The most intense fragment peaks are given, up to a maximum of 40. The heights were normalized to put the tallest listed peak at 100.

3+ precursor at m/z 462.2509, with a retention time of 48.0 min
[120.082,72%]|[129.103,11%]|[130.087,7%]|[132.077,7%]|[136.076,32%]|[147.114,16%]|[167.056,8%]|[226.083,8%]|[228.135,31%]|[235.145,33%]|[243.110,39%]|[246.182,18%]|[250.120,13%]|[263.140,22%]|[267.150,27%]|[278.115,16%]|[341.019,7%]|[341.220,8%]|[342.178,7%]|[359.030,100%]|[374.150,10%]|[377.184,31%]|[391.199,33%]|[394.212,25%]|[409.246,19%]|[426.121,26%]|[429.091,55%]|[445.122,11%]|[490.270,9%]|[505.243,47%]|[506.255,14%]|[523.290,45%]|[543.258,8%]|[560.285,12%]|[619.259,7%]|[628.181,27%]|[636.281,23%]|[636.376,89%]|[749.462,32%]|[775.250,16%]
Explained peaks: 147.114 = y1 +K, 246.182 = y2 +V, 409.246 = y3 +Y, 523.290 = y4 +N, 636.376 = y5 +I, 749.462 = y6 +I, 263.140 = b2 +YV, 377.184 = b3 +N, 505.243 = b4 +Q, 636.281 = b5 +M, 129.103 = y1-H2O, 130.087 = y1-NH3, 619.259 = b5-NH3, 235.145 = a2, 228.135 = IN internal, 243.110 = NQ internal, 250.120 = NY-CO internal, 278.115 = NY internal, 341.220 = IIN internal, 342.178 = VNQ internal, 374.150 = NQM internal, 391.199 = INY internal, 490.270 = INYV internal, 136.076 = immonium Y
Interpretation: YVNQMIINYVK (99%)
Modifications: none | Monoisotopic mass: 1383.7221 Da | Precursor error: +6.4 ppm | Intensity explained: 59% | Backbone bonds with an ion: 9 of 10 | Observed mass: 1383.731 Da | Order taken from the database: Y1-V2

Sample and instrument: The sample was taken from Homo sapiens. Proteolysis: trypsin. Fragmentation technique: HCD.